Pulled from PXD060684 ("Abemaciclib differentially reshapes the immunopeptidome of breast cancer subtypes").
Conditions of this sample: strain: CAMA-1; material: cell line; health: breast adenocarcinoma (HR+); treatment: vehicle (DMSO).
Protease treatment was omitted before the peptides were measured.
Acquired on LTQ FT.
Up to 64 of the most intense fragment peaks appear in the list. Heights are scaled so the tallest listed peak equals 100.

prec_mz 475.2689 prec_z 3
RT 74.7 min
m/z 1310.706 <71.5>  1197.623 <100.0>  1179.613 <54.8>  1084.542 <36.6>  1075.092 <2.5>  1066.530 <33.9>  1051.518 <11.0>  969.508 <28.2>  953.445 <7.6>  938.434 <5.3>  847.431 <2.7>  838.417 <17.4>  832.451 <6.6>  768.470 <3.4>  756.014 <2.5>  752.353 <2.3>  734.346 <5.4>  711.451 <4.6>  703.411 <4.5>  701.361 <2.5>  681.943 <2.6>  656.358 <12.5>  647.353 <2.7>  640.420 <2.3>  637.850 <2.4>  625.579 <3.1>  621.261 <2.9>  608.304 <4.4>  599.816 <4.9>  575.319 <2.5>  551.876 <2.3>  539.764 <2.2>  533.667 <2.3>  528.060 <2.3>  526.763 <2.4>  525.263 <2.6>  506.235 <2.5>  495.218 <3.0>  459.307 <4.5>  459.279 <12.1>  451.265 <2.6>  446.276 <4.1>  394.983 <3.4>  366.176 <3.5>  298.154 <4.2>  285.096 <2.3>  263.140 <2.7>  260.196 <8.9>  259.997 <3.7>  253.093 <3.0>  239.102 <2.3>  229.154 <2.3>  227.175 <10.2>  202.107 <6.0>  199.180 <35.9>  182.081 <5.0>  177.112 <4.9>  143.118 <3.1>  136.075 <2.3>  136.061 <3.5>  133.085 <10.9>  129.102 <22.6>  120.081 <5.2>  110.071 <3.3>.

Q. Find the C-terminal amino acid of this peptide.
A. L/I = leucine or isoleucine.

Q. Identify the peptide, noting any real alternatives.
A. ILLDHEKEWKL 99%

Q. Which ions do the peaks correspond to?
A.
imm. H: 110.071
a2: 199.180
b2: 227.175
int(DH): 253.093
y2: 260.196
int(LDH): 366.176
y3: 446.276
int(LDHE): 495.218
y4: 575.319
b10-H2O++: 637.850
y5: 703.411
y6: 832.451
y7: 969.508
y8-H2O: 1066.530
y8: 1084.542
y9-H2O: 1179.613
y9: 1197.623
y10: 1310.706

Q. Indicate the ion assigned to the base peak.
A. The identity of the m/z 1197.623 peak is y9: the last 9 residues (LDHEKEWKL), charge 1+.

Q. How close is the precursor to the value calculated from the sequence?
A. The calculated value is m/z 475.2696, and the resulting error is -1.6 ppm.

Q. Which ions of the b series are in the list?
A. b2.

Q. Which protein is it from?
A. Arginine--tRNA ligase, cytoplasmic (RARS1, P54136), residues 564 to 574.